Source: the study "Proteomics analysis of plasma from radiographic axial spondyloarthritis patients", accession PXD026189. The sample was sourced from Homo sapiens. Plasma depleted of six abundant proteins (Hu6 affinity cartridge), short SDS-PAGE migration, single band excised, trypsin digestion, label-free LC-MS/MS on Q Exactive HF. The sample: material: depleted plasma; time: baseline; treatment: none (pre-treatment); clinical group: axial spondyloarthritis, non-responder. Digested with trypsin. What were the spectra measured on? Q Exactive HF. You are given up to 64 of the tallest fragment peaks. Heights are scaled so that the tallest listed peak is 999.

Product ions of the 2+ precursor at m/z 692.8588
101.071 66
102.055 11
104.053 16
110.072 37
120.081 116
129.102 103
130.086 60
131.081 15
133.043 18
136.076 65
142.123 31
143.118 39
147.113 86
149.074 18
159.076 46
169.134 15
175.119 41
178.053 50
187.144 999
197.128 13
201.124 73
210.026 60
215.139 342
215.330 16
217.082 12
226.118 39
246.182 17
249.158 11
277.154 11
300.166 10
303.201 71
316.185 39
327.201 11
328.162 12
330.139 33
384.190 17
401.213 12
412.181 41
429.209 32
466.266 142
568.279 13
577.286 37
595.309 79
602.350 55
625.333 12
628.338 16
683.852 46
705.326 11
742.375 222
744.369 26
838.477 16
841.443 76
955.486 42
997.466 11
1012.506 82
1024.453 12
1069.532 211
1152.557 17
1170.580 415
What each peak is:
E immonium	102.055
F immonium	120.081
y1-18	129.102
y1-17	130.086
internal TG-28	131.081
Y immonium	136.076
y1	147.113
internal TG	159.076
a2	187.144
b2-18	197.128
b2	215.139
y2	246.182
y3	303.201
b3	316.185
internal GGNV	328.162
internal TGGN	330.139
y4	466.266
y5	595.309
b7-18	625.333
precursor-18^2	683.852
y6	742.375
y7	841.443
y8	955.486
y9	1012.506
y10	1069.532
y11-18	1152.557
y11	1170.580
Possible sequences:
#1 TLTGGNVFEYGVK, probability 99%
Modified residues: none; Calculated mass: 1383.7034 Da; Mass error: -0.3 ppm; Bond coverage: 11 of 12; Protein match: Complement factor H (CFH, P08603); Observed mass: 1383.703 Da; Termini: one end was not made by the enzyme